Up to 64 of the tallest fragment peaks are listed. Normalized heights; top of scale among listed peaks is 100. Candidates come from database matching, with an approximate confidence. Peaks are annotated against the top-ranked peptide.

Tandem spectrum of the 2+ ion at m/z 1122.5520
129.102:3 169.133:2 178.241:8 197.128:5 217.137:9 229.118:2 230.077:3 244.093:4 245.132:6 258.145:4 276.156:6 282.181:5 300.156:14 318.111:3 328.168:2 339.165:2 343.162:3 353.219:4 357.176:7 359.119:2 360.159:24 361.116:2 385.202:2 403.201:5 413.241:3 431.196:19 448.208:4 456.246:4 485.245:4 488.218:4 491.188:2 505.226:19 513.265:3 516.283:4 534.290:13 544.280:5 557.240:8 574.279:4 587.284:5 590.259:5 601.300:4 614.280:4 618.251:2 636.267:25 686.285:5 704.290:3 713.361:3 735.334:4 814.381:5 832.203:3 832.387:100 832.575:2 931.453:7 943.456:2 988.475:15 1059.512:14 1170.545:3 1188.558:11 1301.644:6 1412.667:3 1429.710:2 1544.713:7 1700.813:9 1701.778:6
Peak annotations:
- y2+, 276.16
- y4+, 448.21
- y5+, 505.23
- y6+, 636.27
- y7+, 735.33
- y8+, 832.39
- y9+, 931.45
- y10+, 988.48
- y11+, 1059.51
- y12+, 1188.56
- y13+, 1301.64
- y14+, 1429.71
- y15+, 1544.71
- y17+, 1700.81
- b2+, 245.13
- b3+, 360.16
- b4+, 431.20
- b5+, 544.28
- b6+, 601.30
- b9+, 943.46
- y1-H2O+, 129.10
- y2-H2O+, 258.15
- y6-H2O+, 618.25
- y8-H2O+, 814.38
- y12-H2O+, 1170.55
- y14-NH3+, 1412.67
- a2+, 217.14
- a4+, 403.20
- a5+, 516.28
- VP-CO internal, 169.13
- VP internal, 197.13
- LD internal, 229.12
- GGD internal, 230.08
- DQ internal, 244.09
- LDA internal, 300.16
- PVM internal, 328.17
- VDQ internal, 343.16
- GVPV internal, 353.22
- DQI internal, 357.18
- GGDE internal, 359.12
- MGGD internal, 361.12
- LDAI internal, 413.24
- VDQI internal, 456.25
- PVMGGD internal, 557.24
Potential peptides: {"MLDAIGVDQIEAGVPVMGGDEK": "99%"}
Mods: none
Formula: C95H158N24O34S2
Precursor mass error: +3.6 ppm
Share of listed intensity explained: 82%
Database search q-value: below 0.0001
Measured neutral mass: 2243.089 Da

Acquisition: Sample species: Moorella thermoacetica ATCC 39073. Sample details: strain: ATCC 39073. Proteins were cut into peptides with trypsin. Fragmentation: HCD; instrument: Orbitrap Fusion Lumos.